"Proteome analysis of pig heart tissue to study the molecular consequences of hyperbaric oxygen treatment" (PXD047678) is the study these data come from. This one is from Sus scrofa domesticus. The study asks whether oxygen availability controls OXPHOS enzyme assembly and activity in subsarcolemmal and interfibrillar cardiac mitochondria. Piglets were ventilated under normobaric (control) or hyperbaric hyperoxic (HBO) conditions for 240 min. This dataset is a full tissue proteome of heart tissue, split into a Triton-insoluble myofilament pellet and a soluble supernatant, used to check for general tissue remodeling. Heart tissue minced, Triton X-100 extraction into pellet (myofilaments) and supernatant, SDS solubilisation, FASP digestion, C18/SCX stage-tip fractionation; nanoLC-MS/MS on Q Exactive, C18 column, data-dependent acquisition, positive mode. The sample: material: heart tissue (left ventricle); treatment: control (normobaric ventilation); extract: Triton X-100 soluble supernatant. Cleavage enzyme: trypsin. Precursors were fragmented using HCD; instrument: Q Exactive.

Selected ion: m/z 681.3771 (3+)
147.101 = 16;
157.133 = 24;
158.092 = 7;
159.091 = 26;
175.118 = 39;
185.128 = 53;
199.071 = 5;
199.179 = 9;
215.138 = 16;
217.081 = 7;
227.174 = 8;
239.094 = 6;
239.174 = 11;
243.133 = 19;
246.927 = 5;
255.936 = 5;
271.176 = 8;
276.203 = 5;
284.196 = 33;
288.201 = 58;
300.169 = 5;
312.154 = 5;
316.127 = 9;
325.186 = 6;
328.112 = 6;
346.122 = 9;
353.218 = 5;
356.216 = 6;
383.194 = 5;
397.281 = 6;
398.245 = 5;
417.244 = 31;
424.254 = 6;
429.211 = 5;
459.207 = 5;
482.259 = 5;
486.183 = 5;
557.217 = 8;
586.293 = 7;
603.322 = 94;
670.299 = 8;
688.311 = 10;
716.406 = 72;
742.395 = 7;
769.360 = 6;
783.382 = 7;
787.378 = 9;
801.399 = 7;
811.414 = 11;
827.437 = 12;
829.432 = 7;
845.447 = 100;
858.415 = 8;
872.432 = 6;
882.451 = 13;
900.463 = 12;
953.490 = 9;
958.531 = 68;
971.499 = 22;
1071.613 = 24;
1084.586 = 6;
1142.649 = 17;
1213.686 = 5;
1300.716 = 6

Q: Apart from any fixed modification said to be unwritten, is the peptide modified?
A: No, there is none to report.

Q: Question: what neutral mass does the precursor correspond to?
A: The neutral mass is 2041.109 Da, from (m/z − 1.00728) × 3.

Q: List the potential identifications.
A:
1. LAVLSEESAALLELWELR [very strong, 99%]

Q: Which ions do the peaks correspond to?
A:
| m/z | ion |
|---|---|
| 157.13 | a2 |
| 158.09 | y1-NH3 |
| 159.09 | immonium W |
| 175.12 | y1 |
| 185.13 | b2 |
| 199.07 | int(SE-H2O) |
| 199.18 | int(LL-CO) |
| 215.14 | int(LE-CO) |
| 217.08 | int(SE) |
| 227.17 | int(LL) |
| 243.13 | int(LE) |
| 271.18 | y2-NH3 |
| 284.20 | b3 |
| 288.20 | y2 |
| 300.17 | int(LW) |
| 316.13 | int(WE) |
| 328.11 | int(SEE-H2O) |
| 346.12 | int(SEE) |
| 356.22 | int(LLE) |
| 397.28 | b4 |
| 417.24 | y3 |
| 429.21 | int(ELW) |
| 459.21 | int(LSEE) |
| 586.29 | y4-NH3 |
| 603.32 | y4 |
| 716.41 | y5 |
| 742.40 | b7 |
| 811.41 | b8-H2O |
| 827.44 | y6-H2O |
| 829.43 | b8 |
| 845.45 | y6 |
| 882.45 | b9-H2O |
| 900.46 | b9 |
| 953.49 | b10-H2O |
| 958.53 | y7 |
| 971.50 | b10 |
| 1071.61 | y8 |
| 1084.59 | b11 |
| 1142.65 | y9 |
| 1213.69 | y10 |
| 1300.72 | y11 |

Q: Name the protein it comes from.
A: Spectrin alpha chain, non-erythrocytic 1 (SPTAN1, A0A8D1ZZX4), residues 454 to 471; number of other genes with the same peptide: 29.

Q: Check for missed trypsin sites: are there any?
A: No missed cleavages.